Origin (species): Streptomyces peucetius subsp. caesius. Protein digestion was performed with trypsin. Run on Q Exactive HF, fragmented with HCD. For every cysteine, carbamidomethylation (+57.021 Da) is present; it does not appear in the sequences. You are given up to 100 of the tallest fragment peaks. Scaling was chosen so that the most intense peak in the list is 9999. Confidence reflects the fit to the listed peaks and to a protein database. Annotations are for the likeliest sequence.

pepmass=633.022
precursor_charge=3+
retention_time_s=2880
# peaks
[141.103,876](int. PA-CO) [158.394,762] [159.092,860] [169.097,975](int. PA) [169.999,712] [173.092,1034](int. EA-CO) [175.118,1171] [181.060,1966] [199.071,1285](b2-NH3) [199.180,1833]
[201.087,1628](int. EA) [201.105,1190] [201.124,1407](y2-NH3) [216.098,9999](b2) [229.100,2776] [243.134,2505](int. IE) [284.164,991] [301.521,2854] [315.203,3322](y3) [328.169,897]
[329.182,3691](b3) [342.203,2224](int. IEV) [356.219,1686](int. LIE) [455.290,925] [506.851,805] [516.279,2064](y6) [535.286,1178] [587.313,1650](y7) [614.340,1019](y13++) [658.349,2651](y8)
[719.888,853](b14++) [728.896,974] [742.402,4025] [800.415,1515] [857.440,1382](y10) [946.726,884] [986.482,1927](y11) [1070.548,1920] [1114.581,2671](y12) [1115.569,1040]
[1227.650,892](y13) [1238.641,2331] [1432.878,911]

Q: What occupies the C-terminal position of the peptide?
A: Lysine, K.

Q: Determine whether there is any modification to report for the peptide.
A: None.

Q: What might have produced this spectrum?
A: SQLIEVIKEAQAAGGSPAK (99%)

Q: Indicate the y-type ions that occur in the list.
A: y3, y6, y7, y8, y10, y11, y12 and y13.

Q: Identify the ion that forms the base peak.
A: The identity of the m/z 216.098 peak is b2: the first 2 residues (SQ), charge 1+.